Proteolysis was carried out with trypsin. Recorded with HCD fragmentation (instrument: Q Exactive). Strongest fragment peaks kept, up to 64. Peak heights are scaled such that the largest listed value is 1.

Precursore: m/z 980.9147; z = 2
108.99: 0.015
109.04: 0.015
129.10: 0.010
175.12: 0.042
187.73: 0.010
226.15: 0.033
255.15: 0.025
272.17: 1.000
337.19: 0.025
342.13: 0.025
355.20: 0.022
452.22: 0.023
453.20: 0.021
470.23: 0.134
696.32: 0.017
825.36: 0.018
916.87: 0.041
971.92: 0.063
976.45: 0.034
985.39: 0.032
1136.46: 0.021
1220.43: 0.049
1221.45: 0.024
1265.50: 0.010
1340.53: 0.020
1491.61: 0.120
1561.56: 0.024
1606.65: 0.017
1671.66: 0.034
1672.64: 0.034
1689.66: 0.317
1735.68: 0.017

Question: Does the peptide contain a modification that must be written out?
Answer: Yes. Modification(s): carbamidomethylation on C8.

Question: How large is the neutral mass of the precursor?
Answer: 1959.815 Da = 2 × (m/z − 1.00728).

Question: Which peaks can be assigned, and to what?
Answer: 175.12 is y1 +R, 272.17 is y2 +P, 976.45 is y8, 1136.46 is y9 +C(+57.02), 1265.50 is y10 +E, 1491.61 is y12 +PE, 1606.65 is y13 +D, 1735.68 is y14 +E, 916.87 is y15^2 +P, 226.15 is b2 +KP, 355.20 is b3 +E, 470.23 is b4 +D, 696.32 is b6 +PE, 825.36 is b7 +E, 985.39 is b8 +C(+57.02), 1340.53 is b11 +PEE, 1689.66 is b14 +AYD, 255.15 is y2-NH3, 337.19 is b3-H2O, 452.22 is b4-H2O, 453.20 is b4-NH3, 1671.66 is b14-H2O, 1672.64 is b14-NH3, 971.92 is precursor-H2O^2, 342.13 is PED internal

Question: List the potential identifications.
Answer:
* KPEDPEEC(+57.02)PEEAYDPR	almost certain, 99%

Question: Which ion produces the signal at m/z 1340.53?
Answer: m/z 1340.53 corresponds to b11, i.e. the first 11 residues (KPEDPEECPEE), charge 1+.

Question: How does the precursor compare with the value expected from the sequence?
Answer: Theory gives m/z 980.9151; the error is then -0.4 ppm.

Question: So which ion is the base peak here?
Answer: m/z 272.17 is y2: the last 2 residues (PR), charge 1+.

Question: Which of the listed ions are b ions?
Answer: b2, b3, b4, b6, b7, b8, b11 and b14.